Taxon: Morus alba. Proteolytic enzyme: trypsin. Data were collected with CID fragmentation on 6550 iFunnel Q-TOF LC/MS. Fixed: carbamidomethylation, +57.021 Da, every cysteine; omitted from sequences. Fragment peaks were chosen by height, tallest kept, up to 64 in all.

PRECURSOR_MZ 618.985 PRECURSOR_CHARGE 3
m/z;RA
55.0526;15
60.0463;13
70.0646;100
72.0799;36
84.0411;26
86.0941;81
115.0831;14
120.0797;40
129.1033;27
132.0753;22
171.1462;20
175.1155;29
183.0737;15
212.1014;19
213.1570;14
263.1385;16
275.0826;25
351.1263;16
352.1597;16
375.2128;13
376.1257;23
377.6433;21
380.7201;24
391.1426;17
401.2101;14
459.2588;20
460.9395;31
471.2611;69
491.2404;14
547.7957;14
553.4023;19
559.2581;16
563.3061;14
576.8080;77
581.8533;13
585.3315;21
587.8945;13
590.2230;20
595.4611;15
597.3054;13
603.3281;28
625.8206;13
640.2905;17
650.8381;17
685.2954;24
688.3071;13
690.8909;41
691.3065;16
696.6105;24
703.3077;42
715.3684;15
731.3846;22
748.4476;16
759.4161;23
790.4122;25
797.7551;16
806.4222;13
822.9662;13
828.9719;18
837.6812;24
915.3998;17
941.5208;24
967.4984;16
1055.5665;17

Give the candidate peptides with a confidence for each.
NCTVDLPGGPLQIEWR
ID confidence: 0.90

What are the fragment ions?
- 70.06: imm P
- 72.08: imm V
- 86.09: imm L/I
- 175.12: y1
- 212.10: internal PGG
- 275.08: b2
- 376.13: b3
- 471.26: y7^2
- 576.81: y10^2
- 590.22: b5
- 603.33: y4
- 685.30: b6-18
- 703.31: b6
- 731.38: y5
- 941.52: y7
- 1055.57: y9

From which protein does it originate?
diaminopimelate epimerase (L484_008907, W9REY5, Morus notabilis), residues 322 to 337.

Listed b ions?
b2, b3, b5 and b6.

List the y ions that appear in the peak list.
y1, y4, y5, y7, y9 and y10.